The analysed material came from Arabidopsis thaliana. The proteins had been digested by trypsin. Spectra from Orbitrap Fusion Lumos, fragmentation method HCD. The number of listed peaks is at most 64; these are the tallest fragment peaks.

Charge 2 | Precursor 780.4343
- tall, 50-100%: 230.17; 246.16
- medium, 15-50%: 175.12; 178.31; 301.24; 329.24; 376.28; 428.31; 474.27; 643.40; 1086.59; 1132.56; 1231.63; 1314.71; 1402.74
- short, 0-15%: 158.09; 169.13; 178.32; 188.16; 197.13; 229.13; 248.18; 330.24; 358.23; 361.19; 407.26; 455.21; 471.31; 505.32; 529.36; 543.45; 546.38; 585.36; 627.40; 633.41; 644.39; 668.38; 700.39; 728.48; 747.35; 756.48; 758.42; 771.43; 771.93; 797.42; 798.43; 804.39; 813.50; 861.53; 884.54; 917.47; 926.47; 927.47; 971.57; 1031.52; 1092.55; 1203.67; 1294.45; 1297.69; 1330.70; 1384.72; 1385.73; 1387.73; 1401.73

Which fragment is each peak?
158.09: y1-NH3 | 175.12: y1 | 229.13: y2-NH3 | 230.17: tag ion | 246.16: y2 | 301.24: a1 | 329.24: b1 | 361.19: y3 | 428.31: b2 | 474.27: y4 | 529.36: b3 | 643.40: b4 | 728.48: a5 | 747.35: y7 | 756.48: b5 | 771.43: precursor-H2O^2 | 771.93: precursor-H2O^2 13C | 804.39: y8 | 813.50: b6 | 884.54: b7 | 917.47: y9 | 971.57: b8 | 1031.52: y10 | 1086.59: b9 | 1132.56: y11 | 1231.63: y12 | 1297.69: b11-NH3 | 1314.71: b11 | 1385.73: b12

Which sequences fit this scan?
#1 [TMT6plex]-VVTNLGASDIDAR: 99%
Probable co-eluting peptide: [TMT6plex]-QLNDVESAVK[TMT6plex], charge 2, m/z 780.95; its peaks: 376.28: y1 | 471.31: b2 | 546.38: y3 | 585.36: b3 | 633.41: y4 | 700.39: b4 | 861.53: y6